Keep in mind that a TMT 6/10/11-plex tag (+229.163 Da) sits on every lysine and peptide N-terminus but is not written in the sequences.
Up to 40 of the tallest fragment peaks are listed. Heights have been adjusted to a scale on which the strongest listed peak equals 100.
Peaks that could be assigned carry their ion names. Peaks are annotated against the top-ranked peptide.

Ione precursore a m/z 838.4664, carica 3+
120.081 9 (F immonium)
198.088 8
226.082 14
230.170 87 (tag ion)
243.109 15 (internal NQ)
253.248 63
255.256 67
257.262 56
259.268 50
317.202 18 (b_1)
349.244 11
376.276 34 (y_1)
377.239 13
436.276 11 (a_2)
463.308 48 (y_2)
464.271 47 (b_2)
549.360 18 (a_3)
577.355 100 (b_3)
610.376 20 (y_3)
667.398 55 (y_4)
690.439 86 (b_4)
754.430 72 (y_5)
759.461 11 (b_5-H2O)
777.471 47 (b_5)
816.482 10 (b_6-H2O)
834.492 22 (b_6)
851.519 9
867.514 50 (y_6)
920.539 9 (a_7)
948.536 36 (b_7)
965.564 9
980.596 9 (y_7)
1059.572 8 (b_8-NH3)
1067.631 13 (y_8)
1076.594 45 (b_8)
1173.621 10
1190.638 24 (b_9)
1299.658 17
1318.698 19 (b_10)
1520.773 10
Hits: {"SFLLSGNQNQQSILSGFSK": "99%"}
PTMs: only the fixed ones; Elemental formula: C106[13C]8H183N27[15N]2O34; Mass error: +3.3 ppm; Measured neutral mass: 2512.377 Da

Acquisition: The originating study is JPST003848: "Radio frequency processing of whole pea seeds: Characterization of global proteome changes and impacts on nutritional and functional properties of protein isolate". Organism(s): Lathyrus oleraceus subsp. oleraceus. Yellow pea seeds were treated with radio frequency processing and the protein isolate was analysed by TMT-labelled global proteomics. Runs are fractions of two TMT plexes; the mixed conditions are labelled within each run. The protease here was trypsin. Note that the instrument was Q Exactive.